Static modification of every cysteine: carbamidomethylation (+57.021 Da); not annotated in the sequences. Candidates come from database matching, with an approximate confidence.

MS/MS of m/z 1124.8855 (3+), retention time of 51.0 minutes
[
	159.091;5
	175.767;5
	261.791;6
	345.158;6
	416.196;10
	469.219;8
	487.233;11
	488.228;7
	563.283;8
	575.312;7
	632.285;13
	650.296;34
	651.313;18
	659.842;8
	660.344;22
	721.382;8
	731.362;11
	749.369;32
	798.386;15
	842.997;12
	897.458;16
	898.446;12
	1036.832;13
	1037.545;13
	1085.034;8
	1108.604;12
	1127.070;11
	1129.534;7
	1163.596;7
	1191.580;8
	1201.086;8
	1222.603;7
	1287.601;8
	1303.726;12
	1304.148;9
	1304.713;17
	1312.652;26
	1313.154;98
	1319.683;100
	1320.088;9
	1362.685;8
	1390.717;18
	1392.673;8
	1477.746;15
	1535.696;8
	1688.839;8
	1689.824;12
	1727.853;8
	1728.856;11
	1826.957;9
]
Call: SAWAAYVPGAFPDNVVSYSAPNASTVVFQ[Deamidated]LN[Deamidated]K - moderate
Measured neutral mass: 3371.635 Da
Marked peaks: 1037.545 (y9+) | 1108.604 (y10+) | 1319.683 (y12+) | 660.344 (y12++) | 1390.717 (y13+) | 1477.746 (y14+) | 1727.853 (y16+) | 1312.652 (y25++) | 345.158 (b3+) | 416.196 (b4+) | 487.233 (b5+) | 650.296 (b6+) | 749.369 (b7+) | 1191.580 (y22-NH3++) | 1304.148 (y25-NH3++) | 469.219 (b5-H2O+) | 632.285 (b6-H2O+) | 731.362 (b7-H2O+) | 159.091 (imm W) | 1728.856 (y16+ M+1)

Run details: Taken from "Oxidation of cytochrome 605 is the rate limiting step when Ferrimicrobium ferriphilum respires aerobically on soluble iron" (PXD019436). Sample species: Ferrimicrobium acidiphilum DSM 19497. Digestion enzyme: trypsin. Instrument: Orbitrap Fusion (fragmentation by HCD).